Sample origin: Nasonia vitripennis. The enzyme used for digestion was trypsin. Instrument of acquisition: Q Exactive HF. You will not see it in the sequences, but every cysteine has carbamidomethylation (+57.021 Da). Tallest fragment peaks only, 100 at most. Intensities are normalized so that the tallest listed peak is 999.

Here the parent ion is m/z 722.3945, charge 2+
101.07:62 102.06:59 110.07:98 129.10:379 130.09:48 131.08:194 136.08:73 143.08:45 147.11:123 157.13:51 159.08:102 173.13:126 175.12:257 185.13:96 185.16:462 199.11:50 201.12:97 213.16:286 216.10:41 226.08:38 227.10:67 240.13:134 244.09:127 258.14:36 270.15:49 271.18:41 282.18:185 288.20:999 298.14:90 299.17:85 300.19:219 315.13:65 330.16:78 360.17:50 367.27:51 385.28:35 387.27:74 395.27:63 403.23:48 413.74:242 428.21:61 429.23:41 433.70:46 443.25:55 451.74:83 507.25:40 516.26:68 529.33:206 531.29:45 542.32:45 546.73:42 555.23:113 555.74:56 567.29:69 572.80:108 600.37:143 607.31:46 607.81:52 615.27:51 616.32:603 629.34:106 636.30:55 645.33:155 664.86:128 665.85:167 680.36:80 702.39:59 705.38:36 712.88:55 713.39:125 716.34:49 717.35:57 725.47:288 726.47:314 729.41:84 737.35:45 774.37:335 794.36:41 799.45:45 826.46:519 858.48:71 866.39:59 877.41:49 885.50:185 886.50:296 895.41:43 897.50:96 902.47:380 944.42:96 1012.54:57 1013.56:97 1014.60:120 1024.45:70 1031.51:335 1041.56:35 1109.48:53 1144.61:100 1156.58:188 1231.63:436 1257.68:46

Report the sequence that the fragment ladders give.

Since the precursor at m/z 722.3945 has charge 2+, its neutral mass is 1442.774 Da.

y series, C-terminal end first, starting from the mass of water plus a proton (19.018):
y1 175.12: +156.10 = R
y2 288.20: +113.08 = L/I
y3 403.23: +115.03 = D
y4 531.29: +128.06 = Q
y5 645.33: +114.04 = N
y6 774.37: +129.04 = E
y7 902.47: +128.10 = K
y8 1031.51: +129.04 = E
y10 1231.63: +200.12 = a gap consistent with L/I + S, or T + V
Remaining mass between the last y ion and MH+: 212.15 = a gap consistent with L/I + V

b series, N-terminal end first, starting from the mass of a proton (1.007):
b2 213.16: +212.15 = a gap consistent with L/I + V
b3 300.19: +87.03 = S
b5 542.32: +242.13 = a gap consistent with E + L/I, or K + N
b7 799.45: +257.13 = a gap consistent with A + W, or E + K, or R + T
b9 1041.56: +242.11 = a gap consistent with E + L/I, or N + Q
b10 1156.58: +115.02 = D
Spacing between the final b ion and MH+ minus water: 269.19 = a gap consistent with L/I + R

Given the precursor mass, the b ion at 300.19 and the y ion at 1031.51 break bonds that are 113.09 apart: L/I

That gives <212.15>SLEKENQDLR; these steps do not settle the rest. Leu and Ile weigh the same, so both are written L.

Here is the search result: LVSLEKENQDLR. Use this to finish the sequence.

The gap of 212.15 is LV, calculated 212.152.
Peptide mass: 1442.773 Da (calculated).

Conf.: 99%
Peak identities: y1 at 175.12, y2 at 288.20, y3 at 403.23, y4 at 531.29, y5 at 645.33, y6 at 774.37, y7 at 902.47, y7²⁺ at 451.74, y8 at 1031.51, y8²⁺ at 516.26, y9²⁺ at 572.80, y10 at 1231.63, y10²⁺ at 616.32, y11²⁺ at 665.85, b2 at 213.16, b3 at 300.19, b5 at 542.32, b7 at 799.45, b9 at 1041.56, b10 at 1156.58, y2-NH3 at 271.18, y8-H2O²⁺ at 507.25, y10-H2O²⁺ at 607.31, b3-H2O at 282.18, b4-H2O at 395.27, a2 at 185.16, a9 at 1013.56, precursor-H2O²⁺ at 713.39, SL-CO internal at 173.13, SL internal at 201.12, EN-CO internal at 216.10, EN-H2O internal at 226.08, EK-H2O internal at 240.13, EN internal at 244.09, EK internal at 258.14, SLE internal at 330.16, immonium Q at 101.07, immonium E at 102.06, y10-H2O²⁺ iso1 at 607.81
Probably co-isolated: IANEKCPQIVIR (2+), giving b2 at 185.13, b3 at 299.17, y3 at 387.27, b4 at 428.21, b6 at 716.34, y6 at 725.47, y7 at 885.50